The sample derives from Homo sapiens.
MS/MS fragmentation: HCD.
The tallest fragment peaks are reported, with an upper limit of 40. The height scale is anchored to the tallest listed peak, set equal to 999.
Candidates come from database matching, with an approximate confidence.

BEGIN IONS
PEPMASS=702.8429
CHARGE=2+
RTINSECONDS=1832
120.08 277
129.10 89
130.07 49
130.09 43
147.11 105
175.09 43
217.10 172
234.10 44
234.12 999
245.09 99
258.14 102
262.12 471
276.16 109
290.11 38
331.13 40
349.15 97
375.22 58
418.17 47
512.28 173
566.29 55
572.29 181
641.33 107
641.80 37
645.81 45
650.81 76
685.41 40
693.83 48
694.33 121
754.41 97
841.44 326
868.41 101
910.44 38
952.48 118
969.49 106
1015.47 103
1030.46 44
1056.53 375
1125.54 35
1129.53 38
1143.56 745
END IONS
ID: NFSSQSLEHVEK, 99%
Molecular formula: C60H93N17O22
Calculated mass: 1403.6681 Da
Matched intensity: 85%
Bond coverage: 10 of 11
Protein match: DNA excision repair protein ERCC-6-like (ERCC6L, Q2NKX8)
Observed mass: 1403.671 Da
Stretches of unproven order: N1-F2
Ions assigned: 120.08 [immonium F], 129.10 [y1-18], 130.09 [y1-17], 147.11 [y1], 234.12 [a2], 245.09 [b2-17], 258.14 [y2-18], 262.12 [b2], 276.16 [y2], 349.15 [b3], 375.22 [y3], 418.17 [b4-18], 512.28 [y4], 572.29 [y10^2+], 641.33 [y5], 693.83 [parent-18^2+], 694.33 [parent-17^2+], 754.41 [y6], 841.44 [y7], 952.48 [y8-17], 969.49 [y8], 1030.46 [b9], 1056.53 [y9], 1125.54 [y10-18], 1129.53 [b10], 1143.56 [y10]